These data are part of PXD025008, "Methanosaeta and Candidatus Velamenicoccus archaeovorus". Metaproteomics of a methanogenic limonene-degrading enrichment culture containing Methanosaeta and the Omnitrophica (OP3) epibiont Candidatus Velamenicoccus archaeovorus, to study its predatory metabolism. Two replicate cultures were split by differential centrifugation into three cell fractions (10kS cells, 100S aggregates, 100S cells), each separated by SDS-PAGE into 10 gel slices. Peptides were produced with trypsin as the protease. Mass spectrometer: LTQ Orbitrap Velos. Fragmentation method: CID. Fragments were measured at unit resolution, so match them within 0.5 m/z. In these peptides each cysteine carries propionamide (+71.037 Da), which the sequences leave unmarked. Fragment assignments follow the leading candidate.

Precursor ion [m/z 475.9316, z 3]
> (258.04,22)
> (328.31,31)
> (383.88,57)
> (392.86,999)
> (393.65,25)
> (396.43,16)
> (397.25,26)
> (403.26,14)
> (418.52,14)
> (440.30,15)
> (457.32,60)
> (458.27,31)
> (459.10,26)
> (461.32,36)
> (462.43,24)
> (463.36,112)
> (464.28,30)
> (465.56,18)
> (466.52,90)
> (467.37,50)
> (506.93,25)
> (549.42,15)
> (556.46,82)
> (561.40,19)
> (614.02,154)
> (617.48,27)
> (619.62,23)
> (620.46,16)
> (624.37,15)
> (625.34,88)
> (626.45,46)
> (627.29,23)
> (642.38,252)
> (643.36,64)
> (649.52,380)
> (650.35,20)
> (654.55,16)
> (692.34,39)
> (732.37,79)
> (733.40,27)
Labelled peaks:
m/z 392.86: y6^2
m/z 397.25: b4-NH3
m/z 506.93: y8^2
m/z 556.46: y9^2
m/z 614.02: y10^2
m/z 625.34: b6-NH3
m/z 642.38: b6
m/z 643.36: b6 isotope
m/z 649.52: y11^2
Rank 1: KADVIDERNPLR
Certainty: secure, 99%
Other candidates: none found
PTMs: none
Precursor error: -0.4 ppm
Share of listed intensity explained: 67%
Backbone bonds with an ion: 5 of 11
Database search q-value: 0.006
Precursor neutral mass: 1424.773 Da